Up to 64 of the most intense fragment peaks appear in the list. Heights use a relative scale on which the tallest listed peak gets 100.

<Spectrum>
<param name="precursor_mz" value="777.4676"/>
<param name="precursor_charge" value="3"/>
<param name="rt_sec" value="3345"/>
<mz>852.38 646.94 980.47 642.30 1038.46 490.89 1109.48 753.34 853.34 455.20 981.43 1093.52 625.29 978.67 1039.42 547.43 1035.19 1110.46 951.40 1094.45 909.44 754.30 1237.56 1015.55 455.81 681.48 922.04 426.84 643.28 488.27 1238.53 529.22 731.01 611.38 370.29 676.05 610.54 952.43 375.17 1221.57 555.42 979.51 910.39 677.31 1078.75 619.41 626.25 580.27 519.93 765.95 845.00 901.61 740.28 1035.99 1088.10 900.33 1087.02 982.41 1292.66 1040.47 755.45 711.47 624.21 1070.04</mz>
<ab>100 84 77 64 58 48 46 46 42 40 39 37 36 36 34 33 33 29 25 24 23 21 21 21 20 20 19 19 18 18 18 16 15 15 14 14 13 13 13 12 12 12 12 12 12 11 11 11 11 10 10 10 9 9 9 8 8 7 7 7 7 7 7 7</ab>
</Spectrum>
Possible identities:
1) [TMT6plex]-LGELPLGALQASVVQHLLSR (high)
Modified residues: a TMT 6/10/11-plex tag on the N-terminus
Molecular formula: C102[13C]4H181N28[15N]O29
Explained intensity: 77%
Bond coverage: 14 of 19
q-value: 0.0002
Taxon: Homo sapiens
Residues the ladder does not order: L1-E3, P5-G7
Assigned peaks: 375.17 y3, 488.27 y4, 625.29 y5, 753.34 y6, 951.40 y8, 1038.46 y9, 519.93 y9 2+, 1109.48 y10, 555.42 y10 2+, 1237.56 y11, 619.41 y11 2+, 676.05 y12 2+, 711.47 y13 2+, 845.00 y16 2+, 901.61 y17 2+, 529.22 b3, 642.30 b4, 909.44 b7, 980.47 b8, 1093.52 b9, 1221.57 b10, 611.38 b10 2+, 1292.66 b11, 646.94 b11 2+, 922.04 b16 2+, 978.67 b17 2+, 1035.19 b18 2+, 1078.75 b19 2+, 624.21 b4-H2O, 681.48 b12-H2O 2+, 426.84 y7 2+ or b6 2+, 731.01 b13-H2O 2+ or y14-H2O 2+, 740.28 y14 2+ or b13 2+, 852.38 y7 or b6, 626.25 y5 M+1, 643.28 b4 M+1, 754.30 y6 M+1, 910.39 b7 M+1, 952.43 y8 M+1, 981.43 b8 M+1, 1039.42 y9 M+1, 1094.45 b9 M+1, 1110.46 y10 M+1, 1238.53 y11 M+1

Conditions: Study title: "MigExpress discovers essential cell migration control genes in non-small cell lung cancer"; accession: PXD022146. Derived from Homo sapiens. Urea lysis, in-solution tryptic digestion, SepPAK cleanup, TMT10plex labelling, trimodal mixed-mode fractionation into 32 fractions; DDA multi-notch MS3 on Orbitrap Fusion Lumos, 1 h gradient per fraction. Conditions of this sample: material: cultured cells (cell lysate); medium: RPMI with 10% FBS. The protein sample was treated with trypsin for digestion. Spectra were acquired by CID fragmentation; the instrument was Orbitrap Fusion Lumos. Fragment m/z values are accurate only to about 0.5.